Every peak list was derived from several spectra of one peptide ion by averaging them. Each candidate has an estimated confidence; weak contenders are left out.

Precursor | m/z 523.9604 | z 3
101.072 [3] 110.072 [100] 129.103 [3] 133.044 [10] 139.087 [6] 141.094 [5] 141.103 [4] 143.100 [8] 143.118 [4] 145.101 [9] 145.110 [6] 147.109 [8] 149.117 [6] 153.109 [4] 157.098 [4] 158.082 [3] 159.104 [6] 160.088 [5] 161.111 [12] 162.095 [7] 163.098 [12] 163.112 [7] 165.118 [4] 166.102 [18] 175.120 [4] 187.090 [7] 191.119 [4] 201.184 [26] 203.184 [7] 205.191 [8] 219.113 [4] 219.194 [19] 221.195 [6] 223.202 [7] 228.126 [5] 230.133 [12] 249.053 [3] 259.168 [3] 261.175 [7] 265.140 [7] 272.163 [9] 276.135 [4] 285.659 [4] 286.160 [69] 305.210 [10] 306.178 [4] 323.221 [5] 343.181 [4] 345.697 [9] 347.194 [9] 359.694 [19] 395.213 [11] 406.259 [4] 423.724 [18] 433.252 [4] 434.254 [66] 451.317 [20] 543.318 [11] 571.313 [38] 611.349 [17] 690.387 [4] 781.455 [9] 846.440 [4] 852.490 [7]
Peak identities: imm. H 110.072 | imm. C(cam) 133.044 | FA-CO internal 191.119 | FA internal 219.113 | FAG internal 276.135 | b2++ 286.160 | intact tag 305.210 | y2++ 306.178 | b3++ 359.694 | b4++ 395.213 | a1 406.259 | b5++ 423.724 | b1 434.254 | y1 451.317 | a2 543.318 | b2 571.313 | y2 611.349 | a3 690.387 | y4 781.455 | b5 846.440 | y5 852.490
Matches:
* [+304.2054]-EHFAGLC[+57.0215]K[+304.2054] - 0.99
Modifications: an iTRAQ 8-plex tag on the N-terminus, carbamidomethylation on C7 and an iTRAQ 8-plex tag on K8
Calculated mass: 1568.8595 Da
Explained intensity: 58%
Protein: Histidine--tRNA ligase (hisS, P60906)
Protein's organism: Escherichia coli

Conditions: This sample is of Escherichia coli origin. MS2 fragmentation method: HCD.